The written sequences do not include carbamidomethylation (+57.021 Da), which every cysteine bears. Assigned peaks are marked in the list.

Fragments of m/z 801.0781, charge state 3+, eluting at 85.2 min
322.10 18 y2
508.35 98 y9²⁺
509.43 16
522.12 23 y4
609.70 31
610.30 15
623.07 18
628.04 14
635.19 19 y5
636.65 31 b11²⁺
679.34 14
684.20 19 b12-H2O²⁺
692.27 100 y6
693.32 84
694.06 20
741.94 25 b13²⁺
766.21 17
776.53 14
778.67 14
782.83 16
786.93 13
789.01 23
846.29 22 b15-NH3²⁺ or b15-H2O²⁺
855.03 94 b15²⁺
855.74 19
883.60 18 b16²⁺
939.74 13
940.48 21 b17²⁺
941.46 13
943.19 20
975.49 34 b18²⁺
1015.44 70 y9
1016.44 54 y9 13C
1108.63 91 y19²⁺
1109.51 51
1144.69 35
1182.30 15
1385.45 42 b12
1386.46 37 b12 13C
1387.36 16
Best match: IAN[Deamidated]DNSLNHEYLPILGLAEFR via the M+1 peak, weak, 45%; else IANDNSLN[Deamidated]HEYLPILGLAEFR via the M+1 peak, weak, 40%
Measured neutral mass: 2400.212 Da (M+1 peak)

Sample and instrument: Peptides were generated by digestion with trypsin. Ion dissociation was performed by CID. Fragment masses are of low resolution, good to about 0.5 m/z.